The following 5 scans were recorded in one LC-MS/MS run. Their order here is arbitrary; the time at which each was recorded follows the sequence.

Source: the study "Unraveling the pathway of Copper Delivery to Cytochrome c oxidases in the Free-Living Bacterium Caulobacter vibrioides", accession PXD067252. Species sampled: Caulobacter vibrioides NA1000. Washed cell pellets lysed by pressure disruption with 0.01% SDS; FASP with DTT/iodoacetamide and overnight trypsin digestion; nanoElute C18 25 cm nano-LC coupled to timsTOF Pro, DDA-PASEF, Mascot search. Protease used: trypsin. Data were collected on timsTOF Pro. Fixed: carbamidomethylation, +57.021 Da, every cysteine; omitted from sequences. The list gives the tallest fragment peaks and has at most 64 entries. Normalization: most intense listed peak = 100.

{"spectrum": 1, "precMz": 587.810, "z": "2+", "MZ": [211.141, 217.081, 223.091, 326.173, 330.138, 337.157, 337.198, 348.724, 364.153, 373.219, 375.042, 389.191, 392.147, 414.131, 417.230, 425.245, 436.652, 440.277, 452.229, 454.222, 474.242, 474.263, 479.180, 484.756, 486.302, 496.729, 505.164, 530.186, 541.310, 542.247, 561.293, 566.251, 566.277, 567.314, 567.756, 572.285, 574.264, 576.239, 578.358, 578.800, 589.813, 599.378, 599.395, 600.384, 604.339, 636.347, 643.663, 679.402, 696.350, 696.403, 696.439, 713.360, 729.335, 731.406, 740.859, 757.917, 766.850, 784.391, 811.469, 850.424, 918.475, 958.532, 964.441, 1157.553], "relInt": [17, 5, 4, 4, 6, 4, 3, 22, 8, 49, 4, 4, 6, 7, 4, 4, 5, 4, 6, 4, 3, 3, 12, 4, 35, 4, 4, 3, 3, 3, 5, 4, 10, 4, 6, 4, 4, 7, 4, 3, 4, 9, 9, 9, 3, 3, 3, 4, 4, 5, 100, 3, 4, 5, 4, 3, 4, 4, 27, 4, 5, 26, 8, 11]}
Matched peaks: 373.219 y3 +PTR | 486.302 y4 +L | 599.395 y5 +L | 696.439 y6 +P | 348.724 y6 2+ | 811.469 y7 +D | 958.532 y8 +F | 217.081 b2 +SE | 364.153 b3 +F | 479.180 b4 +D | 576.239 b5 +P | 679.402 y6-NH3 | 784.391 b7-H2O | 578.800 precursor-H2O 2+ | 326.173 DPL internal | 392.147 EFD internal
Interpretation: SEFDPLLPTR
Confidence: 99%
Retention time: 37.5 min

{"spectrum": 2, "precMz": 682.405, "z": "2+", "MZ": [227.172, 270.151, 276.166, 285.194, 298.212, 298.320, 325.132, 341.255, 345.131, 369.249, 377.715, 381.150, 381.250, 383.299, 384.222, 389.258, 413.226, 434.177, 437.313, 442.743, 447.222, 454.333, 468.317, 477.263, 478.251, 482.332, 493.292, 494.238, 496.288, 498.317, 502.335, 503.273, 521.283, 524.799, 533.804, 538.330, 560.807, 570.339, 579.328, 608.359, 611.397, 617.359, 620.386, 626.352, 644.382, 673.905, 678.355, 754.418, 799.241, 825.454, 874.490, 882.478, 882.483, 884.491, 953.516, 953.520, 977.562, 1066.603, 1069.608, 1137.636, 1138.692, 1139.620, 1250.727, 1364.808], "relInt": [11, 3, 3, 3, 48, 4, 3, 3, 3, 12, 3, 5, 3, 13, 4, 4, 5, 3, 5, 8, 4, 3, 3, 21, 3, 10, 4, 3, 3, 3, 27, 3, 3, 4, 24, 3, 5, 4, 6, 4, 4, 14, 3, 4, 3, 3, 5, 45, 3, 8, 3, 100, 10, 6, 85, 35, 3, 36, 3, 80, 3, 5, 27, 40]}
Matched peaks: 276.166 y2 +TR | 389.258 y3 +L | 502.335 y4 +L | 617.359 y5 +D | 754.418 y6 +H | 377.715 y6 2+ | 825.454 y7 +A | 413.226 y7 2+ | 882.478 y8 +G | 953.516 y9 +A | 477.263 y9 2+ | 1066.603 y10 +L | 533.804 y10 2+ | 1137.636 y11 +A | 1250.727 y12 +L | 227.172 b2 +LL | 298.212 b3 +A | 482.332 b5 +LA | 524.799 y10-H2O 2+ | 560.807 y11-NH3 2+ | 673.905 precursor-NH3 2+ | 369.249 LALA internal | 381.150 GAHD internal
Interpretation: LLALAGAHDLLTR
Confidence: 99%
Retention time: 37.6 min

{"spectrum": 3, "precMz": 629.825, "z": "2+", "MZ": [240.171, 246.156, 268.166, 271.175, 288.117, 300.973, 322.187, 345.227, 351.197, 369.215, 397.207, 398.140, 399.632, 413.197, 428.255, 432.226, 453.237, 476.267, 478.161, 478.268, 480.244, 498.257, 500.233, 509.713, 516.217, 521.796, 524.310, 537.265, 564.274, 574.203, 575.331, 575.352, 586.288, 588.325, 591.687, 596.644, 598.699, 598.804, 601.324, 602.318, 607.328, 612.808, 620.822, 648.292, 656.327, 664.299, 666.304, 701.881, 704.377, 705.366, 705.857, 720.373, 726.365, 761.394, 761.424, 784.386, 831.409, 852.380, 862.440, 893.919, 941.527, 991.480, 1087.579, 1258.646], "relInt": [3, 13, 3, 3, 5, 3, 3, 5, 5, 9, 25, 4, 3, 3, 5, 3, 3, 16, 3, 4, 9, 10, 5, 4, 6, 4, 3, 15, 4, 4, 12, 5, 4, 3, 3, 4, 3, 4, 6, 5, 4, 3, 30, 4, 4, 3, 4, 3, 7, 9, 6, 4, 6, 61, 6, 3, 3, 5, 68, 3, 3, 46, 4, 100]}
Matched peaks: 246.156 y2 +AR | 345.227 y3 +V | 476.267 y4 +M | 575.331 y5 +V | 704.377 y6 +E | 761.394 y7 +G | 862.440 y8 +T | 991.480 y9 +E | 601.324 y11 2+ +PL | 268.166 b3 +GPL | 397.207 b4 +E | 498.257 b5 +T | 480.244 b5-H2O | 537.265 b6-H2O | 666.304 b7-H2O | 240.171 a3 | 369.215 a4 | 620.822 precursor-H2O 2+ | 1258.646 precursor | 288.117 ETG internal
Interpretation: GPLETGEVMVAR
Confidence: 99%
Retention time: 31.9 min

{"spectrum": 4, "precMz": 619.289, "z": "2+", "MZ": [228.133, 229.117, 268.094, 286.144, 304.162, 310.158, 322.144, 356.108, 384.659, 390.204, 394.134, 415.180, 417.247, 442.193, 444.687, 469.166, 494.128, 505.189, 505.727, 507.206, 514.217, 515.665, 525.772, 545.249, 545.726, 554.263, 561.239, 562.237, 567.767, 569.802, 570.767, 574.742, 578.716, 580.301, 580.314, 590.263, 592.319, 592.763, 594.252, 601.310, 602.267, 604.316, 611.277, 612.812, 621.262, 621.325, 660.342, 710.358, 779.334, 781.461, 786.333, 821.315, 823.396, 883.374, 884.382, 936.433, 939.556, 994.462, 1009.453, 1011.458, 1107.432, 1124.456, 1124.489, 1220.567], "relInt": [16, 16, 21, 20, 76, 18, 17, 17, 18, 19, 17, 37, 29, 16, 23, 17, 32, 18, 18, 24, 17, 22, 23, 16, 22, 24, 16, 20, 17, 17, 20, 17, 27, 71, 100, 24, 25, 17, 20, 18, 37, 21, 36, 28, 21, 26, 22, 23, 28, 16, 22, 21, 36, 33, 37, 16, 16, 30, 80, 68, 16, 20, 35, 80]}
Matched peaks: 304.162 y2 +ER | 417.247 y3 +I | 580.314 y4 +Y | 823.396 y6 +NE | 1009.453 y8 +AD | 1124.489 y9 +D | 229.117 b2 +ID | 415.180 b4 +AD | 821.315 b7 +NEY
Interpretation: IDADNEYIER
Confidence: 99%
Retention time: 23.9 min

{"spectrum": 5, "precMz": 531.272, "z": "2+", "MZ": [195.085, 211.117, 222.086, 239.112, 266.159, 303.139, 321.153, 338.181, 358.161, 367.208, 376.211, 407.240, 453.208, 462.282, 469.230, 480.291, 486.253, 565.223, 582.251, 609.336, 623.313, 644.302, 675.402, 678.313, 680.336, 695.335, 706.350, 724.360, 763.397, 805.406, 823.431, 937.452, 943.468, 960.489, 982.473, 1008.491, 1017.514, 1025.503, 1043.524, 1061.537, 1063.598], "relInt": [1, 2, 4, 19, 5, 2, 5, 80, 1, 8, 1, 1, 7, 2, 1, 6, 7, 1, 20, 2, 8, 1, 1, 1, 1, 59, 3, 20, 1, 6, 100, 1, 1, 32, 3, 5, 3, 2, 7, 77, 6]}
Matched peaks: 338.181 y2 +YR | 453.208 y3 +D | 582.251 y4 +E | 695.335 y5 +I | 823.431 y6 +K | 960.489 y7 +H | 239.112 b2 +TH | 367.208 b3 +K | 480.291 b4 +I | 609.336 b5 +E | 724.360 b6 +D | 321.153 y2-NH3 | 565.223 y4-NH3 | 678.313 y5-NH3 | 943.468 y7-NH3 | 462.282 b4-H2O | 706.350 b6-H2O | 211.117 a2 | 1061.537 precursor | 266.159 HK internal | 358.161 IED internal | 486.253 KIED internal
Interpretation: THKIEDYR
Confidence: 99%
Retention time: 13.3 min